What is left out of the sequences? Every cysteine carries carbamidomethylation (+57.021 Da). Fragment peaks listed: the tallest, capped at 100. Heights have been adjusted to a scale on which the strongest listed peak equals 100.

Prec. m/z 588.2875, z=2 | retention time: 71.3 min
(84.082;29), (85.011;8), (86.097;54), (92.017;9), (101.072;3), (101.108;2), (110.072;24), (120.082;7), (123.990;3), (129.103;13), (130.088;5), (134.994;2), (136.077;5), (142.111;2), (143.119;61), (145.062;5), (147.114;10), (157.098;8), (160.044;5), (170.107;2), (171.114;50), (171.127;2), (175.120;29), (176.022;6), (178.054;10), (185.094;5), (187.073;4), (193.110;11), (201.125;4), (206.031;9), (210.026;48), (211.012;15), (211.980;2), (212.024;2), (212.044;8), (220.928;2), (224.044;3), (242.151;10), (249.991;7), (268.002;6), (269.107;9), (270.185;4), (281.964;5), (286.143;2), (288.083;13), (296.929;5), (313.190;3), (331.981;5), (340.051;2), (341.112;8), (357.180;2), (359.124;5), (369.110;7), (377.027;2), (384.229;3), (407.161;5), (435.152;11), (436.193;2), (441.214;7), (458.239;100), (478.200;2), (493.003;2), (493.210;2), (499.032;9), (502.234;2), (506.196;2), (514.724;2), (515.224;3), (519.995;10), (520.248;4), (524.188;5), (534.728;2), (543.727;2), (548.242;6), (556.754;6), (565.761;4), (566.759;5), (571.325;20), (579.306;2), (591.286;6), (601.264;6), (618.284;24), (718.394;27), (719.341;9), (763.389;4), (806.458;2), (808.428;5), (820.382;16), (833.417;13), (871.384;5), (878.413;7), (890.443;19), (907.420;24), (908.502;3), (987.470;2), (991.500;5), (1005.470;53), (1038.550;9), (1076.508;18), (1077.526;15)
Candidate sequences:
  VAN[Deamidated]GDFIPADR - secure
Modified residues: deamidation on N3
Formula: C51H78N14O18
Theoretical neutral mass: 1174.5619 Da
Precursor mass error: -1.2 ppm
Bonds covered: 8 of 10
Residues the ladder does not order: P8-D10
Matched peaks:
m/z 175.120: y1
m/z 458.239: y4
m/z 571.325: y5
m/z 718.394: y6
m/z 833.417: y7
m/z 890.443: y8
m/z 1005.470: y9
m/z 1076.508: y10
m/z 171.114: b2
m/z 286.143: b3
m/z 441.214: y4-17
m/z 143.119: a2
m/z 187.073: AN[Deamidated] internal
m/z 288.083: N[Deamidated]GD internal
m/z 359.124: AN[Deamidated]GD internal
m/z 435.152: N[Deamidated]GDF internal
m/z 86.097: immonium L/I
m/z 120.082: immonium F

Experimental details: Enzyme used for proteolysis: trypsin. Spectra from Q Exactive.